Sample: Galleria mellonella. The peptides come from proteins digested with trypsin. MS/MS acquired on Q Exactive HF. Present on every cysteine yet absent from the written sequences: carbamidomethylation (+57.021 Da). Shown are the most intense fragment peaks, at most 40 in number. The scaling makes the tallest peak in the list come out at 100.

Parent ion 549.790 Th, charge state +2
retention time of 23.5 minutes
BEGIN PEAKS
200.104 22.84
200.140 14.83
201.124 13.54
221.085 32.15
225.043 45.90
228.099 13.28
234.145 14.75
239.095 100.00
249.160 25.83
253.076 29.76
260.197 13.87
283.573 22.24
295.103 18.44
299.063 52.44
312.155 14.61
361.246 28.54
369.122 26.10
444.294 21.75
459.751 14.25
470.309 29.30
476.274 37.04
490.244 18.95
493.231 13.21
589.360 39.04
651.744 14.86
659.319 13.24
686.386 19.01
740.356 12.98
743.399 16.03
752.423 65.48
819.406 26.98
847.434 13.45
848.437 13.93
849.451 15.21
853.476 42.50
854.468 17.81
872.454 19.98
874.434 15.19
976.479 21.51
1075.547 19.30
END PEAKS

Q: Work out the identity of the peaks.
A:
m/z 228.099: b3-H2O
m/z 260.197: y2
m/z 361.246: y3
m/z 476.274: y4
m/z 493.231: TYID internal
m/z 589.360: y5
m/z 752.423: y6
m/z 853.476: y7

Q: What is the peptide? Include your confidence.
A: SGTTYIDTLK
Est. probability: 0.99

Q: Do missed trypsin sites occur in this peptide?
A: None.